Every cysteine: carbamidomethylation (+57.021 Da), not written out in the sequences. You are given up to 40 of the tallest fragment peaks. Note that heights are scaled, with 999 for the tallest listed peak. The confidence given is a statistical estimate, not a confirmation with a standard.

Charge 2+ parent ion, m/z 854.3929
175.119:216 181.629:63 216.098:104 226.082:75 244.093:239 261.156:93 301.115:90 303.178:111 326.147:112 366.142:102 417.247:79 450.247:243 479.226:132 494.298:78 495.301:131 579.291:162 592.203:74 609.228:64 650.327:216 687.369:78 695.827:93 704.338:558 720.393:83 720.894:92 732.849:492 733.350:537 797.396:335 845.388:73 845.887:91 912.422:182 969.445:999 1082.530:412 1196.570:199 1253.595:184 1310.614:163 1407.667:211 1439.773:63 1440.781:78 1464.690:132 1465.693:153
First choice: NEGPGGNLGDFAEFQR (prob. 0.99)
Molecular formula: C73H106N22O26
Calculated monoisotopic mass: 1706.7649 Da
Intensity explained: 85%
From protein: General transcription factor 3C polypeptide 4 (Gtf3c4, G3IFQ2)
Species: Cricetulus griseus
Precursor neutral mass: 1706.771 Da
Residues the ladder does not order: N1-E2
Fragment assignments:
175.119 y1+
303.178 y2+
450.247 y3+
579.291 y4+
650.327 y5+
797.396 y6+
912.422 y7+
969.445 y8+
1082.530 y9+
1196.570 y10+
1253.595 y11+
1310.614 y12+
1407.667 y13+
704.338 y13++
1464.690 y14+
732.849 y14++
244.093 b2+
301.115 b3+
695.827 y13-NH3++
226.082 b2-H2O+
609.228 b7-NH3+
216.098 a2+
845.388 prec-H2O++
326.147 internal PGGN
733.350 y14++ isotope
845.887 prec-H2O++ isotope
1465.693 y14+ isotope

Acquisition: The sample analysed here came from Cricetulus griseus. Experimental condition: strain: CHO-K1GS (non-antibody producing); material: cell pellet; medium: CD FortiCHO with 4 mM L-glutamine; treatment: cycloheximide before harvest; dose: 100 µg/ml for 5 min; time: 96 h (exponential phase). Digestion of the proteins employed trypsin. Instrument and fragmentation method: Orbitrap Eclipse, HCD.